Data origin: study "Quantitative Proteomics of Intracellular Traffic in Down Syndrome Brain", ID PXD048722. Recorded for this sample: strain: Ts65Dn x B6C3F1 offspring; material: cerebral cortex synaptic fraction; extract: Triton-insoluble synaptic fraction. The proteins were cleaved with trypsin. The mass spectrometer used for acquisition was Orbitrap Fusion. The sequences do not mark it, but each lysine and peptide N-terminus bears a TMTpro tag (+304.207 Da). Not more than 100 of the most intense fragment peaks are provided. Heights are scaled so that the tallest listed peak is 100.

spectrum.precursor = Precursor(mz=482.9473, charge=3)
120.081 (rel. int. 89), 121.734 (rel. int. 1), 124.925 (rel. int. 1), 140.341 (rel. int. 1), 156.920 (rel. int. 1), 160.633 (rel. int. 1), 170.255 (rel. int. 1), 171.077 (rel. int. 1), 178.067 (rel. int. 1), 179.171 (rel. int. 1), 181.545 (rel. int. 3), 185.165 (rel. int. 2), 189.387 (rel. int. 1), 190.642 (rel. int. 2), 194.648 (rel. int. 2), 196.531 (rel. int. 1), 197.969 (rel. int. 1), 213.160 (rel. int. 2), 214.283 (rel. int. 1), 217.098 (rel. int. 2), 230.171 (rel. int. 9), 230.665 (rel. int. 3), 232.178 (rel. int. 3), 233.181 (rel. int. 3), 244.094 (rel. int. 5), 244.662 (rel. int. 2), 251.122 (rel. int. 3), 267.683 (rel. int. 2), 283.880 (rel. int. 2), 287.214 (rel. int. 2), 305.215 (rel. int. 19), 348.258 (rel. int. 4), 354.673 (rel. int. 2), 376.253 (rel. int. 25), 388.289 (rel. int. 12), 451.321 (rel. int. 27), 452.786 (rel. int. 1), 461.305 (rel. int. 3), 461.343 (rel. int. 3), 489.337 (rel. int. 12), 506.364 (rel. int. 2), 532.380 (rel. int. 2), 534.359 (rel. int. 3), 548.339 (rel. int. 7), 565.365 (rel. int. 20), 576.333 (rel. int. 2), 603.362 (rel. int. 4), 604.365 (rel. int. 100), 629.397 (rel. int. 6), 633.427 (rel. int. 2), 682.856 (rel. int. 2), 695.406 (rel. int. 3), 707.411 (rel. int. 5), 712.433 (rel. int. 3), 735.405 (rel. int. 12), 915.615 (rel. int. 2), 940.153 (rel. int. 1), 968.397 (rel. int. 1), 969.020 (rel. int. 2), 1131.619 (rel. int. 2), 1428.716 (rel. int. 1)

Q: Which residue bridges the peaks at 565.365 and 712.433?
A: Gap of 147.068 observed, consistent with residue mass 147.068 for phenylalanine (F).

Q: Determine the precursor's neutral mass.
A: That works out to 1445.820 Da: (m/z − 1.00728) × 3.

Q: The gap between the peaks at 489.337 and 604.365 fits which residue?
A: Gap: 115.028 | Match: aspartate (D) | Residue mass: 115.027

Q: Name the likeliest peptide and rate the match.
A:
1. AIDMFNK (prob. 0.99)

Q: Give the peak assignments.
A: 120.081 -> imm F | 305.215 -> cleaved tag | 348.258 -> a1 | 376.253 -> b1 | 451.321 -> y1 | 461.343 -> a2 | 489.337 -> b2 | 548.339 -> y2-NH3 | 565.365 -> y2 | 604.365 -> b3 | 695.406 -> y3-NH3 | 707.411 -> a4 | 712.433 -> y3 | 735.405 -> b4

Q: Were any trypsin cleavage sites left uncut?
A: No.

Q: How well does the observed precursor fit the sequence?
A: We calculate m/z 482.9472, so the error is +0.2 ppm.

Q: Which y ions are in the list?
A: y1, y2 and y3.

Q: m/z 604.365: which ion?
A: The peak at m/z 604.365 is assigned to b3, which represents the first 3 residues (AID), charge 1+.